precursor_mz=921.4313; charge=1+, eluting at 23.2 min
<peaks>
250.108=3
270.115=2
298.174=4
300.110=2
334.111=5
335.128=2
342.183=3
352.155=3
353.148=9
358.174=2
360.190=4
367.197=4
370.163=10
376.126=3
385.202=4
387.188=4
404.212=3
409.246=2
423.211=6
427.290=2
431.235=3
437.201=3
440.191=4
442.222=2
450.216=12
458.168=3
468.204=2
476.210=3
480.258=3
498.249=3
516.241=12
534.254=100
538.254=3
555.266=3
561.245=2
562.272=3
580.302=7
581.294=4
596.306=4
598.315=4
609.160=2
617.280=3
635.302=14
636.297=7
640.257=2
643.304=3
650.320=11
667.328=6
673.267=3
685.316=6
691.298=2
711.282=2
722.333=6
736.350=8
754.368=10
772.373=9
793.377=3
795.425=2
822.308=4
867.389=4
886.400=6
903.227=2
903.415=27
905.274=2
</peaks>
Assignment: QASTPLSSM, 0.99
Modifications: none; Elemental formula: C37H64N10O15S; Calculated monoisotopic mass: 920.4273 Da; Mass error: -3.6 ppm; Share of listed intensity explained: 55%; Bond coverage: 7 of 8; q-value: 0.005; Protein match: Endothelial PAS domain-containing protein 1 (EPAS1, Q99814); Measured neutral mass: 920.424 Da; Residues whose order the peaks leave open: none
Identified fragments:
* 298.174 = internal PLS
* 385.202 = internal PLSS
* 437.201 = y4
* 468.204 = b5-NH3
* 516.241 = y5-H2O
* 534.254 = y5
* 580.302 = b6-H2O
* 581.294 = b6-NH3
* 598.315 = b6
* 635.302 = y6
* 636.297 = y6 isotope
* 667.328 = b7-H2O
* 722.333 = y7
* 754.368 = b8-H2O
* 772.373 = b8
* 793.377 = y8
* 903.415 = prec-H2O

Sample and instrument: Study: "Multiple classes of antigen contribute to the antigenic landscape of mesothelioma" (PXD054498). The sample under study is from Homo sapiens. Recorded for this sample: material: pleural effusion cells; clinical group: epithelioid malignant pleural mesothelioma; extract: HLA class I peptides (W6/32 immunoprecipitation). The peptides were measured without protease digestion. Spectrometer: Bruker Daltonics timsTOF series.